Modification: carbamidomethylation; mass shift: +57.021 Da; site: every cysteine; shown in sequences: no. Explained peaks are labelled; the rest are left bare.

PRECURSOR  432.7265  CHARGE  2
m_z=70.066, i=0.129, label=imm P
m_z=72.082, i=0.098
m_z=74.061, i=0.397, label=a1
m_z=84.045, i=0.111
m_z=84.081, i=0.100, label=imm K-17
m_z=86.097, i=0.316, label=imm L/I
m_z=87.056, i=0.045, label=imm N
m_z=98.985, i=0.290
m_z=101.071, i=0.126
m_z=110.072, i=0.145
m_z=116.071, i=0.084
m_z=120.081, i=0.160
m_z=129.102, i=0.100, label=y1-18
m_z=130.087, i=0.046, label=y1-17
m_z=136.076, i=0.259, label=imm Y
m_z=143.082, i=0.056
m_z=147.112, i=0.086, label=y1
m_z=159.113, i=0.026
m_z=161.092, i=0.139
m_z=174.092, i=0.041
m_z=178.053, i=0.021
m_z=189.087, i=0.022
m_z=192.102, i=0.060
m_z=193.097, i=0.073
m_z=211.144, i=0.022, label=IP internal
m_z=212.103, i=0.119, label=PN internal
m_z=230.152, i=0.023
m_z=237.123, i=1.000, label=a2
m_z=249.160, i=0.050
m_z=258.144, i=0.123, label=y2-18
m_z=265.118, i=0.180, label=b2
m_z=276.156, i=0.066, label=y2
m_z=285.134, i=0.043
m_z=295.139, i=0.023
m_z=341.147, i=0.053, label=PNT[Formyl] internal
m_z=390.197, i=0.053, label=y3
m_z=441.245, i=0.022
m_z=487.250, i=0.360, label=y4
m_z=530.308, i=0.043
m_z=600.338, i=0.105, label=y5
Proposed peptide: TYIPNT[Formyl]K
Probability: 90%
Lower-ranked matches: none in contention
Chemical formula: C39H61N9O13; Monoisotopic mass: 863.4389 Da; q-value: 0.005; Order taken from the database: T1-Y2

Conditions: Species sampled: Homo sapiens. Conditions of this sample: strain: Flp-In T-REx HEK293; material: cell lysate; genotype: stable expression of EGFP-CALCOCO1; treatment: bait: EGFP-CALCOCO1; extract: GFP immunoprecipitate. For digestion, trypsin was used. Tandem mass spectra were obtained on Q Exactive by means of HCD fragmentation.